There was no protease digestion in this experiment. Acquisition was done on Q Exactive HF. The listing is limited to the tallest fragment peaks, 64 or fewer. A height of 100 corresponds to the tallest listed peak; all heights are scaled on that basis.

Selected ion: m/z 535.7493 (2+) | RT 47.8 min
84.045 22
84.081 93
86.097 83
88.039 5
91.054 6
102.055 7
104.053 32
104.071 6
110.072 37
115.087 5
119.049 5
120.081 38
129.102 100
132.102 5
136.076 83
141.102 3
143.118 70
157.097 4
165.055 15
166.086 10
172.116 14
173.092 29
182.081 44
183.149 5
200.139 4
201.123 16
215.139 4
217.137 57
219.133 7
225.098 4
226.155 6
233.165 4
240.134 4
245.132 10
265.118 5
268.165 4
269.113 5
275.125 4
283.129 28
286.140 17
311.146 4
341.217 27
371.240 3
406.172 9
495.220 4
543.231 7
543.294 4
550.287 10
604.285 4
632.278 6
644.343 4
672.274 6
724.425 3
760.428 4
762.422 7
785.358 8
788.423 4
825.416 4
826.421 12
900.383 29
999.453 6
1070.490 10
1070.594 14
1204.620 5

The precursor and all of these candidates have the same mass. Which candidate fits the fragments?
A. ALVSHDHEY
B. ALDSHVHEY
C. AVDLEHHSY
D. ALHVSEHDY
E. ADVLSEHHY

Option C, AVDLEHHSY.

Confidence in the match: very strong
Ion assignments: 182.08 -> y1, 269.11 -> y2, 406.17 -> y3, 543.23 -> y4, 672.27 -> y5, 785.36 -> y6, 900.38 -> y7, 999.45 -> y8, 286.14 -> b3, 143.12 -> a2, 1070.49 -> precursor, 495.22 -> internal DLEH, 84.05 -> imm(E-H2O), 86.10 -> imm(L/I), 88.04 -> imm(D), 102.06 -> imm(E), 110.07 -> imm(H), 136.08 -> imm(Y)